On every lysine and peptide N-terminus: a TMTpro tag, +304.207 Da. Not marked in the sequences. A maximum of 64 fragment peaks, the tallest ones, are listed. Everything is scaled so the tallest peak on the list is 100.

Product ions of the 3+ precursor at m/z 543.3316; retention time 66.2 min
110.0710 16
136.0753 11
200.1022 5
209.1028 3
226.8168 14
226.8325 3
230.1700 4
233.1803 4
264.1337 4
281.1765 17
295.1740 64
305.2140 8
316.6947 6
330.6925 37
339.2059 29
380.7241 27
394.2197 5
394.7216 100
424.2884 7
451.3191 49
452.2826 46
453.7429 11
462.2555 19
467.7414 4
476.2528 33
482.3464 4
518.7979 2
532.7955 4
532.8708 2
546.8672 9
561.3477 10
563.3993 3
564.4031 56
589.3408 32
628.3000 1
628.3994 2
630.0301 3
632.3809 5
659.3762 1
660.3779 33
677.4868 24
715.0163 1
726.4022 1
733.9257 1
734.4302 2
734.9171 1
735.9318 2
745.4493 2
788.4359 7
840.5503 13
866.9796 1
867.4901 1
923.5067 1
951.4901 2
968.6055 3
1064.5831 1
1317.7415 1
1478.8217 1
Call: FHAQYLLK, very strong
Modified residues: only the fixed ones
Chemical formula: C66[13C]14H124N14[15N]4O17
Calculated monoisotopic mass: 1626.9743 Da
Matched intensity: 75%
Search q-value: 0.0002
Order taken from the database: none
Interpreted peaks:
ion	m/z
imm H	110.0710
imm Y	136.0753
internal AQ	200.1022
internal HA	209.1028
b2(2+)	295.1740
intact tag	305.2140
b3(2+)	330.6925
b4(2+)	394.7216
a1	424.2884
y1	451.3191
b1	452.2826
b5-NH3(2+)	467.7414
b5(2+)	476.2528
b6(2+)	532.7955
a2	561.3477
y2	564.4031
b2	589.3408
a3	632.3809
b3	660.3779
y3	677.4868
b4	788.4359
y4	840.5503
a5	923.5067
b5	951.4901
y5	968.6055
b6	1064.5831

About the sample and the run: Proteins were cut into peptides with trypsin. Data acquired on Orbitrap Fusion Lumos.